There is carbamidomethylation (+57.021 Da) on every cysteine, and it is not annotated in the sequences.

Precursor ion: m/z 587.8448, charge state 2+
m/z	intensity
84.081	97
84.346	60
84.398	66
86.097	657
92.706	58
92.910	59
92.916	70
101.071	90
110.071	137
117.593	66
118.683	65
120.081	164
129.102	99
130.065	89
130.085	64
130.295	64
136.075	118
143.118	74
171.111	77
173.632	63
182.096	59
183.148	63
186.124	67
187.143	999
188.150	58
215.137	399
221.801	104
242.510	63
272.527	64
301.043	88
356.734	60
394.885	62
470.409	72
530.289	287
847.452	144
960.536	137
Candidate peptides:
* TILGIFPAAGSK, probability 90%
Calculated mass: 1173.6758 Da; Precursor error: -0.6 ppm; Matched intensity: 64%; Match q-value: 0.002; Taxon: Nitrospira moscoviensis; Neutral mass: 1173.675 Da; Order taken from the database: T1-I2, G4-F6, P7-K12
Peak annotations: Imm-K-NH3 (84.081) | Imm-L/I (86.097) | Imm-F (120.081) | y1-H2O (129.102) | y1-NH3 (130.085) | LG-CO internal (143.118) | LG internal (171.111) | a2 (187.143) | b2 (215.137) | y6 (530.289) | y9 (847.452) | y10 (960.536)

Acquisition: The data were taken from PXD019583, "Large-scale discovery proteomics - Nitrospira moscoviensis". Sample species: Nitrospira moscoviensis. Experimental condition: run type: fraction series; strain: M-1; genome: NZ_CP011801.1; material: cells; medium: NOB mineral salts medium with nitrite; setting: membrane bioreactor, steady state; extract: soluble protein fraction, high pH reversed-phase fractionated; fraction: high pH fraction 7. The digestion used trypsin. MS/MS acquired on Q Exactive.